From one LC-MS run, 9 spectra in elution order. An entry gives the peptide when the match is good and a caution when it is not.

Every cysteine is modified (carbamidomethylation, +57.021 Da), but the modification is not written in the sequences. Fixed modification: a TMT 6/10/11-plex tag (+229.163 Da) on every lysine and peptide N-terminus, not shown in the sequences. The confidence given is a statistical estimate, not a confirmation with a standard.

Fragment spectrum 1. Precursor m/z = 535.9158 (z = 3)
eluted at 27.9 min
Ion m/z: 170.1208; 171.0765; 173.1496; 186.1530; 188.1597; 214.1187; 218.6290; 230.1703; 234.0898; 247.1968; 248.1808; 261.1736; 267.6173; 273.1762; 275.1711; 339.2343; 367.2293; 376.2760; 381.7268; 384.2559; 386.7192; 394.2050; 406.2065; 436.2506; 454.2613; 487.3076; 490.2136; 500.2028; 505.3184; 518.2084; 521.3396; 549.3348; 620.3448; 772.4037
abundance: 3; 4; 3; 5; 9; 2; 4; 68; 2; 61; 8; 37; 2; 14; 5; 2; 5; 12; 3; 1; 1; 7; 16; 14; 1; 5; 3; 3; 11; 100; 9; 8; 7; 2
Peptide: HS(+79.97)LAS(+79.97)TDEK - low; alternatively HS(+79.97)LAST(+79.97)DEK - low
The fragments leave the site open.
Matched peaks under the best match: 218.6290 = b2-H3PO4 2+, 230.1703 = intact tag, 267.6173 = b2 2+, 275.1711 = b3-H3PO4 2+, 339.2343 = a1, 367.2293 = b1, 376.2760 = y1, 436.2506 = b2-H3PO4, 487.3076 = y2-H2O, 505.3184 = y2, 549.3348 = b3-H3PO4, 620.3448 = y3

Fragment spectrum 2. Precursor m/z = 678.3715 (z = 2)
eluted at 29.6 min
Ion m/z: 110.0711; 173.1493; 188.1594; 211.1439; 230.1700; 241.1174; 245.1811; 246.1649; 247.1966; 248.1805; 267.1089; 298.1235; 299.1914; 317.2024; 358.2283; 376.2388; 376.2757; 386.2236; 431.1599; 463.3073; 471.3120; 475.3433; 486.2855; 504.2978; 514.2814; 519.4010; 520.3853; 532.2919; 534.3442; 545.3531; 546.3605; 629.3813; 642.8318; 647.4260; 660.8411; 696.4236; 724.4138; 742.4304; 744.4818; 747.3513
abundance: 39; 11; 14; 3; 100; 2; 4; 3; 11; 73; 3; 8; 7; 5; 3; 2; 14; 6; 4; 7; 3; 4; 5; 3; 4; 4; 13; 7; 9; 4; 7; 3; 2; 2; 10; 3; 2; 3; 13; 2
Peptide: SS(+79.97)QPLASK - medium; alternatively S(+79.97)SQPLASK - very low
The fragments leave the site open.
Matched peaks under the best match: 230.1700 = intact tag, 317.2024 = b1, 376.2757 = y1, 386.2236 = b2-H3PO4, 463.3073 = y2, 514.2814 = b3-H3PO4, 534.3442 = y3, 629.3813 = precursor-H3PO4 2+, 647.4260 = y4, 724.4138 = b5-H3PO4, 744.4818 = y5

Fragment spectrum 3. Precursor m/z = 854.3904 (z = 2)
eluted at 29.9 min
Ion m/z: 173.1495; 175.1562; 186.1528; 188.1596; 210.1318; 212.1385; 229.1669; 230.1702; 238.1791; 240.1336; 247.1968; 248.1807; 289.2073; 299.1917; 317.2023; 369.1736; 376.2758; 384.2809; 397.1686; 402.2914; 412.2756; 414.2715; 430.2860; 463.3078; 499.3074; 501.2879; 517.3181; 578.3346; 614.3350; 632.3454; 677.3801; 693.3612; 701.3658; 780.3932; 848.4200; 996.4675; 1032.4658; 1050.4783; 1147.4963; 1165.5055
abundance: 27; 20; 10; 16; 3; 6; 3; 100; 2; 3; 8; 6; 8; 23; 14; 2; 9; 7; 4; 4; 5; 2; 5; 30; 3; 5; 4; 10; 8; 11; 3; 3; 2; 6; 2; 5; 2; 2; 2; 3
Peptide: SLSDS(+79.97)ESDDSK - medium; alternatively SLSDSES(+79.97)DDSK - very low; alternatively SLS(+79.97)DSESDDSK - very low
The fragments leave the site open.
Matched peaks under the best match: 230.1702 = intact tag, 289.2073 = a1, 317.2023 = b1, 376.2758 = y1, 402.2914 = a2, 412.2756 = b2-H2O, 430.2860 = b2, 463.3078 = y2, 499.3074 = b3-H2O, 517.3181 = b3, 578.3346 = y3, 614.3350 = b4-H2O, 632.3454 = b4, 693.3612 = y4, 701.3658 = b5-H3PO4, 780.3932 = y5, 1032.4658 = b8-H3PO4, 1147.4963 = b9-H3PO4

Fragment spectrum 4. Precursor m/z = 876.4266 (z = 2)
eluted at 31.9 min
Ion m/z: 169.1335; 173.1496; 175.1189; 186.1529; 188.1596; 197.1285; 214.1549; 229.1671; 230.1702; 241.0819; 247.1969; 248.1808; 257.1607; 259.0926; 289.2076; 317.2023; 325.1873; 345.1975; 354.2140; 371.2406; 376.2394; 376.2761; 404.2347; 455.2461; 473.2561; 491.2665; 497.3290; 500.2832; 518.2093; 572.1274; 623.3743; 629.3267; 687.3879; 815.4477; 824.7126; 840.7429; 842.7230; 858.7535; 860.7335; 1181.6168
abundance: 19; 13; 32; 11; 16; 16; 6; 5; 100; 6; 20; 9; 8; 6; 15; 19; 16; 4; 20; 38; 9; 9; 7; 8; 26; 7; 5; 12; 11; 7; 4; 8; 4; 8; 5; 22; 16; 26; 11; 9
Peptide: SSS(+79.97)PVQVEEEPVR - high
Matched peaks: 175.1189 = y1, 230.1702 = intact tag, 257.1607 = y2-NH3, 289.2076 = a1, 317.2023 = b1, 325.1873 = internal PVQ, 354.2140 = y3-NH3, 371.2406 = y3, 376.2394 = a2, 404.2347 = b2, 473.2561 = b3-H3PO4, 500.2832 = y4, 629.3267 = y5, 1181.6168 = y10

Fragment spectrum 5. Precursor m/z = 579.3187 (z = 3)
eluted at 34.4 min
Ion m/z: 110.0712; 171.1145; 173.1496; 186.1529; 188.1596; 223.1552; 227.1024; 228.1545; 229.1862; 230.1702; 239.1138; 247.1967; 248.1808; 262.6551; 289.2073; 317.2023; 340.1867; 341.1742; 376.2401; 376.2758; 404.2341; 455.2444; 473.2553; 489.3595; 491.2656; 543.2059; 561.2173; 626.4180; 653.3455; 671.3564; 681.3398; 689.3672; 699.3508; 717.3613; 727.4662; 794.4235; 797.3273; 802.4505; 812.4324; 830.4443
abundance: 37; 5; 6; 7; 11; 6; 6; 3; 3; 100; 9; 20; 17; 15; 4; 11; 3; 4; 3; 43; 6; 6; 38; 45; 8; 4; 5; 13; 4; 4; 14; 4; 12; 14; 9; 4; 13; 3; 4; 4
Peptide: SSS(+79.97)PELVTHLK - fairly high
Matched peaks: 110.0712 = immonium H, 227.1024 = internal PE, 230.1702 = intact tag, 239.1138 = internal TH, 289.2073 = a1, 317.2023 = b1, 340.1867 = internal PEL, 376.2401 = a2, 376.2758 = y1, 404.2341 = b2, 473.2553 = b3-H3PO4, 489.3595 = y2, 626.4180 = y3, 699.3508 = b5-H3PO4, 727.4662 = y4, 797.3273 = b5, 812.4324 = b6-H3PO4

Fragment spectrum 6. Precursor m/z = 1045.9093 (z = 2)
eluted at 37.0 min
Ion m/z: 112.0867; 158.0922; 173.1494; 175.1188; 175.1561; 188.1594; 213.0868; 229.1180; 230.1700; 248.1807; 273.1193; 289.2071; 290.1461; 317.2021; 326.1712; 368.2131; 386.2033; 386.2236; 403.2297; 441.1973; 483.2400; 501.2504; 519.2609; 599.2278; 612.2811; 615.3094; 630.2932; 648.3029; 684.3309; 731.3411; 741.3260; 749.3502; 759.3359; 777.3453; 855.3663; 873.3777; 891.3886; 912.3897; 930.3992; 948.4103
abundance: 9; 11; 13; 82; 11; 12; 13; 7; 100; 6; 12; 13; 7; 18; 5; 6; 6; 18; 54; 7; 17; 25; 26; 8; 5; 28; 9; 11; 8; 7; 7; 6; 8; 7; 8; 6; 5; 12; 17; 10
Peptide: SSDEENGPPS(+79.97)S(+79.97)PDLDR - high
Matched peaks: 112.0867 = immonium R-NH3, 158.0922 = y1-NH3, 175.1188 = y1, 213.0868 = internal PD, 229.1180 = internal DL, 230.1700 = intact tag, 273.1193 = y2-NH3, 289.2071 = a1, 290.1461 = y2, 317.2021 = b1, 326.1712 = internal PDL, 386.2033 = y3-NH3, 386.2236 = b2-H2O, 403.2297 = y3, 441.1973 = internal PDLD, 501.2504 = b3-H2O, 519.2609 = b3, 615.3094 = y5, 630.2932 = b4-H2O, 648.3029 = b4, 684.3309 = y6-H3PO4, 749.3502 = a5, 759.3359 = b5-H2O, 777.3453 = b5, 873.3777 = b6-H2O, 891.3886 = b6, 930.3992 = b7-H2O, 948.4103 = b7

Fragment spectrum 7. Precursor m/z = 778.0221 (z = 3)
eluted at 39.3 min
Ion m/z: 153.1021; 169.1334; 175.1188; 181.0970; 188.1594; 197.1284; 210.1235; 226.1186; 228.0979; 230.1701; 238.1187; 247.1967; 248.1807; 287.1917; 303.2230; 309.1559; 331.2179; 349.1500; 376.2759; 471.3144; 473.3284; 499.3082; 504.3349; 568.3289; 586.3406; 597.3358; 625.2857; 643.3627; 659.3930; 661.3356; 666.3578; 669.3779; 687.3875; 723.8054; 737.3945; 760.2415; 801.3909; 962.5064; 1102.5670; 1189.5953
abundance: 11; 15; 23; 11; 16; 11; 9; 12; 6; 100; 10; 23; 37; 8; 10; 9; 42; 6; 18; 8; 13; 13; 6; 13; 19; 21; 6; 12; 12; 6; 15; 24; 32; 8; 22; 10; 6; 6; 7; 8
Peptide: TPASTPVSGT(+79.97)PQAS(+79.97)PM(+15.99)IER - low; alternatively TPASTPVS(+79.97)GTPQAS(+79.97)PM(+15.99)IER - very low
The fragments leave the site open.
Matched peaks under the best match: 175.1188 = y1, 230.1701 = intact tag, 303.2230 = a1, 331.2179 = b1, 471.3144 = a3, 499.3082 = b3, 568.3289 = b4-H2O, 586.3406 = b4, 597.3358 = y5-CH4SO, 659.3930 = a5, 661.3356 = y5, 669.3779 = b5-H2O, 687.3875 = b5, 801.3909 = y7-H3PO4

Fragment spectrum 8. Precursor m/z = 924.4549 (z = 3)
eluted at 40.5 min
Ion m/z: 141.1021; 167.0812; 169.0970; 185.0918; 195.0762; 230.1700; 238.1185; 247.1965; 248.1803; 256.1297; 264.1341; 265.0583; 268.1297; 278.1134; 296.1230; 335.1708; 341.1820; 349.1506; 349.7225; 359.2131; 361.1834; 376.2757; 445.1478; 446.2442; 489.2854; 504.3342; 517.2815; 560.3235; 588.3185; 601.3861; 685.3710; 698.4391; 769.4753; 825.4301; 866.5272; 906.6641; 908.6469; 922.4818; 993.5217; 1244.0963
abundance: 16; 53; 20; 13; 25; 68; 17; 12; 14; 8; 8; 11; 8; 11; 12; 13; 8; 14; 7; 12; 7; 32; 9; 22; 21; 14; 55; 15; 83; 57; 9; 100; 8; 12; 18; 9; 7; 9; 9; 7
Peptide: ESAAPAS(+79.97)PAPS(+79.97)PAPSPTPAPPQK - low; alternatively ESAAPAS(+79.97)PAPSPAPS(+79.97)PTPAPPQK - very low; alternatively ESAAPAS(+79.97)PAPSPAPSPT(+79.97)PAPPQK - very low
The fragments leave the site open.
Matched peaks under the best match: 141.1021 = internal AP-CO, 167.0812 = internal PS-H2O, 169.0970 = internal AP, 185.0918 = internal PS, 230.1700 = intact tag, 238.1185 = internal APS-H2O, 256.1297 = internal APS, 265.0583 = internal S(+79.97)P, 349.7225 = y4 2+, 359.2131 = b1, 376.2757 = y1, 446.2442 = b2, 489.2854 = a3, 504.3342 = y2, 517.2815 = b3, 560.3235 = a4, 588.3185 = b4, 601.3861 = y3, 685.3710 = b5, 698.4391 = y4, 769.4753 = y5, 825.4301 = b7-H3PO4, 866.5272 = y6, 922.4818 = b8-H3PO4, 993.5217 = b9-H3PO4

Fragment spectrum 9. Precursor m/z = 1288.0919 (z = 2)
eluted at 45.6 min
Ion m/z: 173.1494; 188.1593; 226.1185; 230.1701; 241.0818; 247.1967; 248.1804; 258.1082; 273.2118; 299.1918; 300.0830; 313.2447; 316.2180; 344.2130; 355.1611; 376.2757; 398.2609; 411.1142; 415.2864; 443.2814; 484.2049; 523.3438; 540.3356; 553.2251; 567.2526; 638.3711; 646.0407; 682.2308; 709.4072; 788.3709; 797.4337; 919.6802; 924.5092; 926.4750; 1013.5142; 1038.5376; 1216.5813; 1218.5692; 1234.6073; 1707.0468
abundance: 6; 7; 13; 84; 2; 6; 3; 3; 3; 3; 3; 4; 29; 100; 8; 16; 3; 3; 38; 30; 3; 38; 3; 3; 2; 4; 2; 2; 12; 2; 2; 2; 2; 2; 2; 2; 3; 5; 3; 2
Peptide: NVPQEESLEDS(+79.97)DVDADFK - fairly high; alternatively NVPQEES(+79.97)LEDSDVDADFK - very low
The fragments leave the site open.
Matched peaks under the best match: 226.1185 = internal PQ, 230.1701 = intact tag, 258.1082 = internal QE, 316.2180 = a1, 344.2130 = b1, 355.1611 = internal PQE, 376.2757 = y1, 415.2864 = a2, 443.2814 = b2, 484.2049 = internal PQEE, 523.3438 = y2, 540.3356 = b3, 638.3711 = y3, 709.4072 = y4, 797.4337 = b5, 926.4750 = b6, 1013.5142 = b7, 1038.5376 = y7

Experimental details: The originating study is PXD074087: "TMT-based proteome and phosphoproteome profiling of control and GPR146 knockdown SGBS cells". Organism(s): Homo sapiens. The study asks how the orphan receptor GPR146 shapes protein abundance and phosphorylation signalling in human SGBS preadipocytes. Control and GPR146 knockdown cells (three replicates each) were multiplexed with TMT6plex and analysed as total proteome input and as TiO2-enriched phosphopeptides, each fractionated by high-pH reversed phase. Sample conditions: strain: SGBS; material: preadipocyte cells; extract: TiO2-enriched phosphopeptides; multiplexed conditions: control and GPR146 knockdown, 3 replicates each. Cleaved with trypsin. Recorded with HCD fragmentation (instrument: Orbitrap Fusion Lumos).